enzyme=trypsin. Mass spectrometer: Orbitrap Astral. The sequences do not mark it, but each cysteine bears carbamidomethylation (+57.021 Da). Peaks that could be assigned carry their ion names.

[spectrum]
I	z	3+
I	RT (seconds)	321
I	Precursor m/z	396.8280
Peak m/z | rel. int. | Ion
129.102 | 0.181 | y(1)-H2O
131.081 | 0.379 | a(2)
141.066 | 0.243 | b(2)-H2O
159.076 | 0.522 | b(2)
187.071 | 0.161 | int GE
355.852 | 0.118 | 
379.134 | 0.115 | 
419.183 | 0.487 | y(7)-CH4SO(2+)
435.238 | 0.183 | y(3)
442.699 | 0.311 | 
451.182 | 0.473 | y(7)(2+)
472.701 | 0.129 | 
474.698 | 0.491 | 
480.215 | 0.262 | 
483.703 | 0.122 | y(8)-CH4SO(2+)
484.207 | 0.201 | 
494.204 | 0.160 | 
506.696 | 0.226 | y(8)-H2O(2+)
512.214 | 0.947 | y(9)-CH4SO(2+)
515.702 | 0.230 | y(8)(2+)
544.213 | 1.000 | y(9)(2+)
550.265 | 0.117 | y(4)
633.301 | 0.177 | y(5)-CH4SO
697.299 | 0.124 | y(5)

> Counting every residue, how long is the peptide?
It contains 10 residues.

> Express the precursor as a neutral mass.
Take the m/z, subtract 1.00728, multiply what remains by 3, and you get 1187.462 Da.

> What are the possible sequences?
TGEGM[Oxidation]M[Oxidation]DCKK
Confidence: almost certain
Runners-up: none close

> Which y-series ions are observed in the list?
y3, y4, y5, y7, y8 and y9.

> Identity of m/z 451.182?
The peak at m/z 451.182 is y(7)(2+): the last 7 residues (GMMDCKK), charge 2+.